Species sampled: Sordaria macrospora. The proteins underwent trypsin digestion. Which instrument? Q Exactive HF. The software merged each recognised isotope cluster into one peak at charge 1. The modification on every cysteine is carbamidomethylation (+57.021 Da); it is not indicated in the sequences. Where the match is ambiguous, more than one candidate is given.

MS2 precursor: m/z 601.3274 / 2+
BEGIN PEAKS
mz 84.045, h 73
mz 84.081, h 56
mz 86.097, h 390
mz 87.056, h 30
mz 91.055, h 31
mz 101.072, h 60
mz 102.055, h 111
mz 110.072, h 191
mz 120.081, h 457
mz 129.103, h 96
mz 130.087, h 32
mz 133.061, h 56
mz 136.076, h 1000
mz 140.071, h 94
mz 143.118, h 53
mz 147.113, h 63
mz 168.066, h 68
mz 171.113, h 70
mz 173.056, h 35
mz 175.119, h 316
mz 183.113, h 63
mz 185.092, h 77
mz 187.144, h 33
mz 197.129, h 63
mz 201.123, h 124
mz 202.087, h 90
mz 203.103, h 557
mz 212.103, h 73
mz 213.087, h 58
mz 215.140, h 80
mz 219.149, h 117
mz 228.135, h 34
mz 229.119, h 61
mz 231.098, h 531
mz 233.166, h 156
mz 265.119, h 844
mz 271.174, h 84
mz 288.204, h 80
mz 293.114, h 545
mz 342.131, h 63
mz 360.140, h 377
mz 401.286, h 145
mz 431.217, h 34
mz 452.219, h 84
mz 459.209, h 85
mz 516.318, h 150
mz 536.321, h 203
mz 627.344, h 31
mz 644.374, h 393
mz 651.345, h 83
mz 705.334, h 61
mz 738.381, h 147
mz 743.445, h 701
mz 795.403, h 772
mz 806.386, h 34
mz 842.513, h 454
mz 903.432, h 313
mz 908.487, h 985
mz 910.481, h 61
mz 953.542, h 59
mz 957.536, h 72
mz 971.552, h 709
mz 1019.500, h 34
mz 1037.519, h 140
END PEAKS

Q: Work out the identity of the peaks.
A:
175.119 y1 +R
288.204 y2 +L
401.286 y3 +I
516.318 y4 +D
644.374 y5 +Q
743.445 y6 +V
842.513 y7 +V
971.552 y8 +E
231.098 b2 +TE
360.140 b3 +E
459.209 b4 +V
271.174 y2-NH3
627.344 y5-NH3
953.542 y8-H2O
213.087 b2-H2O
342.131 b3-H2O
203.103 a2
431.217 a4
84.045 immonium E-H2O
86.097 immonium L/I
101.072 immonium Q
102.055 immonium E

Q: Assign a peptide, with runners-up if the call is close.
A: TEEVVQDILR
Conf.: 99%

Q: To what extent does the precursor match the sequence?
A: That is an error of +4.3 ppm, since the calculated m/z is 601.3248.

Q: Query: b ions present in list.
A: b2, b3 and b4.

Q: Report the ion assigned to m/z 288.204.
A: m/z 288.204 is identified as y2, representing the last 2 residues (LR), charge 1+.